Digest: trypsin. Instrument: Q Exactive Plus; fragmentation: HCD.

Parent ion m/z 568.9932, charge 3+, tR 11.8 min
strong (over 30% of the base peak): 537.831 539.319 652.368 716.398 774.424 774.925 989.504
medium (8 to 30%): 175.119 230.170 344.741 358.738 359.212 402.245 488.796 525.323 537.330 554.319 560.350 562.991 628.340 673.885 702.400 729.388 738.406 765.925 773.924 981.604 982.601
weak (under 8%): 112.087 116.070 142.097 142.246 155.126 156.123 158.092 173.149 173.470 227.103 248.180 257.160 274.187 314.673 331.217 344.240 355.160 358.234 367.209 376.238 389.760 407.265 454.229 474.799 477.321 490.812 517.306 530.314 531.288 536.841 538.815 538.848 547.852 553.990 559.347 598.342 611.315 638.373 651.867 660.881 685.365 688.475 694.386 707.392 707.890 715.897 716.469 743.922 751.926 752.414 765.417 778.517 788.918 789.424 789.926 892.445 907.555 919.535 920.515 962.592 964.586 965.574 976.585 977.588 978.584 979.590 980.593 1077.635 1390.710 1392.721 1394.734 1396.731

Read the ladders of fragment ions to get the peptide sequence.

Precursor record: m/z 568.9932 | charge 3+ | neutral mass 1703.958 Da.

The y ions, taken from the C-terminus, build up from water plus a proton (19.018):
y1 175.119: +156.101 = R
y2 274.187: +99.068 = V
y3 402.245: +128.058 = Q
y4 531.288: +129.043 = E
y5 628.340: +97.052 = P
y6 729.388: +101.048 = T
y7 892.445: +163.057 = Y
y8 989.504: +97.059 = P
Subtracting the last y ion from MH+: 715.46 = tentatively E + K(+229.16), after taking off the terminal +229.16, order unknown

b ladder as read from the N-terminus, with a proton (1.007) as the base:
b1 359.212: +358.205 = E with the terminal +229.16
b2 716.469: +357.257 = K(+229.16)
b4 976.585: +260.116 = tentatively L/I + M(+15.99), or P + Y, order unknown
b5 1077.635: +101.050 = T

The matching peptide is (tmt)-EK(tmt)PYTPEQVR; 1703.961 Da is its calculated mass.

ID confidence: 0.99
Labelled peaks:
175.119  y1
274.187  y2
402.245  y3
531.288  y4
628.340  y5
314.673  y5^2
729.388  y6
892.445  y7
989.504  y8
673.885  y9^2
359.212  b1
716.469  b2
358.738  b2^2
407.265  b3^2
976.585  b4
488.796  b4^2
1077.635  b5
539.319  b5^2
652.368  b7^2
716.398  b8^2
765.925  b9^2
158.092  y1-17
257.160  y2-17
611.315  y5-17
530.314  b5-18^2
707.392  b8-18^2
707.890  b8-17^2
331.217  a1
688.475  a2
562.991  precursor-18^3
355.160  PEQ internal
454.229  PEQV internal
112.087  immonium R-17
230.170  whole tag
977.588  b4+i